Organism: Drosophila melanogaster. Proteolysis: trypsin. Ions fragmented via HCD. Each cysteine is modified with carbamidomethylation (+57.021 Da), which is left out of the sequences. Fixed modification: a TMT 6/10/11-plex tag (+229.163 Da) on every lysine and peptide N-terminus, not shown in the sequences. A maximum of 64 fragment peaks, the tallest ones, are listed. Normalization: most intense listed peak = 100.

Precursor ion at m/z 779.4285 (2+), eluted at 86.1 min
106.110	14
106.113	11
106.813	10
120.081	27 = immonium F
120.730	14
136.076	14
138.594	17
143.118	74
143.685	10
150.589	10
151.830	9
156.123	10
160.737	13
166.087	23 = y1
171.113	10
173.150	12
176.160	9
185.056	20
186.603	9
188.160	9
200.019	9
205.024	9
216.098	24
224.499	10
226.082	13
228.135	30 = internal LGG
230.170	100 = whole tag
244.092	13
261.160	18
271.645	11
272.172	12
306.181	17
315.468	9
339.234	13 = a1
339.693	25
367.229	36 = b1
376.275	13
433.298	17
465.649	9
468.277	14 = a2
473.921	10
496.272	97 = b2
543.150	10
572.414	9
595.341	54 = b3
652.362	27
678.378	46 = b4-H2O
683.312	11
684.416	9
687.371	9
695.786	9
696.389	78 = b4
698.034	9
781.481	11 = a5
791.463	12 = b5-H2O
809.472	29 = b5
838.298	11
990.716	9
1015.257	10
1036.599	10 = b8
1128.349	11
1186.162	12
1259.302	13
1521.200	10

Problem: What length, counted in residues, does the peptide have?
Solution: Its length is 12 residues.

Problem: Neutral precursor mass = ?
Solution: 1556.842 Da, which is the difference m/z − 1.00728 multiplied by 2.

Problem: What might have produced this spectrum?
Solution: HEVTILGGLNEF
How sure: 99%

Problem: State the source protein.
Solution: Ubiquitin-conjugating enzyme E2 H (UbcE2H, Q7JW03), residues 23 to 34.